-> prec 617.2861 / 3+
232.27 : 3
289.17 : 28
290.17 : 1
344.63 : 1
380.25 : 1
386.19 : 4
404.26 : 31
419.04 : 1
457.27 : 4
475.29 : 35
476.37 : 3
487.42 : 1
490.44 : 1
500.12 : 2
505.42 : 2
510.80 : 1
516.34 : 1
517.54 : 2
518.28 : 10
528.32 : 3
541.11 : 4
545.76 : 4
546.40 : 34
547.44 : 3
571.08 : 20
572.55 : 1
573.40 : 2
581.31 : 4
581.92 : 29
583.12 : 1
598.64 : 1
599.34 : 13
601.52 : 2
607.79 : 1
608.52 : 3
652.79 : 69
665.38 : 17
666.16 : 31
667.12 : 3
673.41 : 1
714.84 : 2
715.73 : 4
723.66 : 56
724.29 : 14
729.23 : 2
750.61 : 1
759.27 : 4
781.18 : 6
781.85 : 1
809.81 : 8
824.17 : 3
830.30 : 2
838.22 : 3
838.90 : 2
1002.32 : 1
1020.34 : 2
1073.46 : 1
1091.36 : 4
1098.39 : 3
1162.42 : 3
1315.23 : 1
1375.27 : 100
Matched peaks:
- 232.27: y2 +GR
- 289.17: y3 +G
- 404.26: y4 +D
- 759.27: y9
- 1020.34: b13
- 1091.36: b14 +A
- 1162.42: b15 +A
- 581.92: b15++
- 652.79: b17++ +AA
- 723.66: b19++ +AA
- 809.81: b21++ +DG
- 838.22: b22++ +G
- 386.19: y4-H2O
- 457.27: y5-H2O
- 528.32: y6-H2O
- 599.34: y7-H2O
- 714.84: b19-H2O++
- 475.29: y5 or b12++
- 546.40: y6 or b14++
Rank 1: GGYGGLGGGSDAAAAAAAADGGR (prob. 0.45); else GGYGGIGGGSDAAAAAAAADGGR (prob. 0.45)
These differ only by I and L, which have the same mass.
Measured neutral mass: 1848.836 Da

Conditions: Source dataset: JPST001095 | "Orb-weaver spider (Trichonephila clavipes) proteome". The origin of the sample is Trichonephila clavipes. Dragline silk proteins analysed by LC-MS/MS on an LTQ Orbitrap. Recorded for this sample: material: dragline silk. The digestion used trypsin. The measurements were made on LTQ Orbitrap. Fragment m/z values are accurate only to about 0.5.